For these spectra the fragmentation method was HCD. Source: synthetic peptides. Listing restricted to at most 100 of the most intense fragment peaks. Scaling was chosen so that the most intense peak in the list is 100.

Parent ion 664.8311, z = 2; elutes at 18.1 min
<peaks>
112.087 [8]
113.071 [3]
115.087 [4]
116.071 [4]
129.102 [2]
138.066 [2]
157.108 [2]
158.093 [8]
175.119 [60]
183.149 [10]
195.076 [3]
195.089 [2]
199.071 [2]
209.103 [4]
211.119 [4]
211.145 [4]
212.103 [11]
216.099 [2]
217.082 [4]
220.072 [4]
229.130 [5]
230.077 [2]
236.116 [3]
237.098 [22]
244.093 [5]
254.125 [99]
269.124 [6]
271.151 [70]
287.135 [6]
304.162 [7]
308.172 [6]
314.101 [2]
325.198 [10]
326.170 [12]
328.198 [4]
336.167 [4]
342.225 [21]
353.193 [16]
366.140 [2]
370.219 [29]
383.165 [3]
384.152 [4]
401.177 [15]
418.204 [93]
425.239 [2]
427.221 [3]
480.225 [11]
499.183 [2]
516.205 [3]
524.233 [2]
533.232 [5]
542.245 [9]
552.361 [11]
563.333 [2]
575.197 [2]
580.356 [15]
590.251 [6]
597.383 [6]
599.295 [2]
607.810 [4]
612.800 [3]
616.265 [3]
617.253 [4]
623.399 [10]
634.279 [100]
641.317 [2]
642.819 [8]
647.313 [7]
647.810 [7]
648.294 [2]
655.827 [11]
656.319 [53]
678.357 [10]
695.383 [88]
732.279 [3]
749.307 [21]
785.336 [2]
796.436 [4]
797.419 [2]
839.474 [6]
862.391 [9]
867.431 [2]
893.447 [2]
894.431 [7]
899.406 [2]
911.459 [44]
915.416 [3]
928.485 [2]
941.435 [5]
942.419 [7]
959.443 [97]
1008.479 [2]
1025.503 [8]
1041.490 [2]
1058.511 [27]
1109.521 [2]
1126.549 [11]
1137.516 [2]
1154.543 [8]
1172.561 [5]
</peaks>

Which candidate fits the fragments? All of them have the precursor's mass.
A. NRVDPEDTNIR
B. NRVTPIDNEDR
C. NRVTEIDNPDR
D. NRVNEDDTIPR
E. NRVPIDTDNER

Candidate E: NRVPIDTDNER. Matched b and y ions: 8 for A, 10 for B, 9 for C, 8 for D and 19 for E.

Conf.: near certain
Ion assignments:
  634.28 y5
  254.13 b2-NH3
  959.44 y8
  418.20 y3
  695.38 b6
  271.15 b2
  175.12 y1
  656.32 p-NH3(2+)
  911.46 b8
  370.22 b3
  1058.51 y9
  342.23 a3
  749.31 y6
  353.19 b3-NH3
  580.36 b5
  401.18 y3-NH3
  326.17 int. PID
  480.23 y8(2+)
  552.36 a5
  1126.55 a10
  655.83 p-H2O(2+)
  183.15 int. PI-CO
  678.36 b6-NH3
  862.39 y7
  542.25 int. PIDTD
  112.09 imm. R-NH3
  158.09 y1-NH3
  1025.50 b9
  1154.54 b10
  942.42 y8-NH3
  304.16 y2
  894.43 b8-NH3
  287.14 y2-NH3
  941.44 y8-H2O
  244.09 int. NE
  533.23 y4
  217.08 int. DT
  617.25 y5-NH3
  796.44 b7
  211.15 int. PI
  607.81 y10(2+)
  427.22 int. PIDT
  732.28 y6-NH3
  516.21 y4-NH3
  616.27 y5-H2O
  216.10 int. NE-CO
  1041.49 y9-NH3
  157.11 y1-H2O
  599.30 y10-NH3(2+)
  1137.52 b10-NH3
  199.07 int. DT-H2O
  230.08 int. DN
  893.45 b8-H2O
  563.33 b5-NH3
  1008.48 b9-NH3
  425.24 int. VPID